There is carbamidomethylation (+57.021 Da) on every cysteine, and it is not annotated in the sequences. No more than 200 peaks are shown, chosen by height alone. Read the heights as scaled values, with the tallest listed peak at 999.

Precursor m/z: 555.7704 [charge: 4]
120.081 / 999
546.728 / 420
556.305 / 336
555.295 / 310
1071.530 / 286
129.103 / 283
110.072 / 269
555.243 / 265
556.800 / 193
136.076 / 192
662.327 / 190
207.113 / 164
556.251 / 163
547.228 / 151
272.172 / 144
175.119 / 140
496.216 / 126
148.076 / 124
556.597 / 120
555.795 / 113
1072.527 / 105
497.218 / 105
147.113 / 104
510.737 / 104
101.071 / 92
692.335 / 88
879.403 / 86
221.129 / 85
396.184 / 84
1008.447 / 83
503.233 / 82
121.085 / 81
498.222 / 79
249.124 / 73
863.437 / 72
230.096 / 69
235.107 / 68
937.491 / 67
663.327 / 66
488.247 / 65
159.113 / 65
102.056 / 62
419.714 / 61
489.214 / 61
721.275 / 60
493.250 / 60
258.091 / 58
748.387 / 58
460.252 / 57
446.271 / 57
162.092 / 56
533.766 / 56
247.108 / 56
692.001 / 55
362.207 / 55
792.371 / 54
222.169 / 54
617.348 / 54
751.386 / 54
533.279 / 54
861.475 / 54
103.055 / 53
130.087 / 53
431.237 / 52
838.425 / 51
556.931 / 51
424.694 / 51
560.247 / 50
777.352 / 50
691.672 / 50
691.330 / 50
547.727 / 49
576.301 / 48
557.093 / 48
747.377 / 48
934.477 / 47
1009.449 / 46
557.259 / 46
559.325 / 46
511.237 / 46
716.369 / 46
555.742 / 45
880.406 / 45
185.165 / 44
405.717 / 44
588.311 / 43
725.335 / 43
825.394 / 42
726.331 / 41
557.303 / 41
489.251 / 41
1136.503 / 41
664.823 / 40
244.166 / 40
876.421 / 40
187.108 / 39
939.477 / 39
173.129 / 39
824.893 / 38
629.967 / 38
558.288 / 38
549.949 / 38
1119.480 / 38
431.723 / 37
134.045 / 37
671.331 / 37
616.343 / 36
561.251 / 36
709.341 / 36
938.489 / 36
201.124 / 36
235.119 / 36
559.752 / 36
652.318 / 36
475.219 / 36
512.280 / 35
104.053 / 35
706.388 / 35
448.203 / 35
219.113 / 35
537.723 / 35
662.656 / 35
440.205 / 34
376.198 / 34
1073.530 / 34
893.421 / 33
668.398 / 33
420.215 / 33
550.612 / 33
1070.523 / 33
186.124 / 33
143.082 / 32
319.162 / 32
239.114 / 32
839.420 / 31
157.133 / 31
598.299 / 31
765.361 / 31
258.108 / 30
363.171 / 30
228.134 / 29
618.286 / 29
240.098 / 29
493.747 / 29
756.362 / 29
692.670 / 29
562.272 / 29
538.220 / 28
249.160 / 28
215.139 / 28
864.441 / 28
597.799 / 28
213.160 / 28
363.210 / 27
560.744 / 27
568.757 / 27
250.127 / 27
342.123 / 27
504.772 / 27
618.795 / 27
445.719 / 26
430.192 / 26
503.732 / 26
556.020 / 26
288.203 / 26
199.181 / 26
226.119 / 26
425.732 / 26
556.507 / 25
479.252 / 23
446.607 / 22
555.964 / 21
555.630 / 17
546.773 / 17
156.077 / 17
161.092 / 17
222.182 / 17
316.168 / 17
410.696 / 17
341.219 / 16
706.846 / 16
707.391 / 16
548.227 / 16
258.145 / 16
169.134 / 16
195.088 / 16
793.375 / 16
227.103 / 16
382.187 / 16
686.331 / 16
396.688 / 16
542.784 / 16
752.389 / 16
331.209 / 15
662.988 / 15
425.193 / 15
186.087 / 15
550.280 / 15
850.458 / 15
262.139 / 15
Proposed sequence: FSVTHHYLVQESTDKEGKD
How sure: 0.99
Mods: none; Molecular formula: C97H146N26O34; Monoisotopic mass: 2219.0495 Da; Mass error: +1.4 ppm; Intensity explained: 29%; Organism: Homo sapiens; Precursor neutral mass: 2219.052 Da; Stretches of unproven order: F1-S2, V3-T4, Y7-L8
Annotated peaks: imm Q at 101.07, imm E at 102.06, imm H at 110.07, imm F at 120.08, imm F isotope at 121.09, y1+ at 134.05, imm Y at 136.08, a2+ at 207.11, b2+ at 235.11, y2+ at 262.14, b3-H2O+ at 316.17, y3+ at 319.16, LVQ internal at 341.22, y4-H2O+ at 430.19, y8++ at 440.21, y4+ at 448.20, b8++ at 493.25, b8++ isotope at 493.75, y9-NH3++ at 496.22, b9++ at 542.78, y5-H2O+ at 558.29, y10-H2O++ at 559.75, y10-NH3++ at 560.25, y10-NH3++ isotope at 560.74, y10-NH3++ 2nd isotope at 561.25, y10++ at 568.76, y5+ at 576.30, b10-NH3++ at 598.30, y11++ at 618.29, b11-H2O++ at 662.33, b11++ at 671.33, y6+ at 691.33, b6+ at 709.34, y13++ at 756.36, y7+ at 792.37, y7+ isotope at 793.38, y14++ at 824.89, y14++ isotope at 825.39, y8+ at 879.40, y8+ isotope at 880.41, y15++ at 893.42, y9+ at 1008.45, y9+ isotope at 1009.45, y10-NH3+ at 1119.48, y10+ at 1136.50

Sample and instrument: Sampled organism(s): Homo sapiens. The sample: material: bladder tissue; method: LC-MS/MS, Q Exactive HF. Fragmentation = HCD.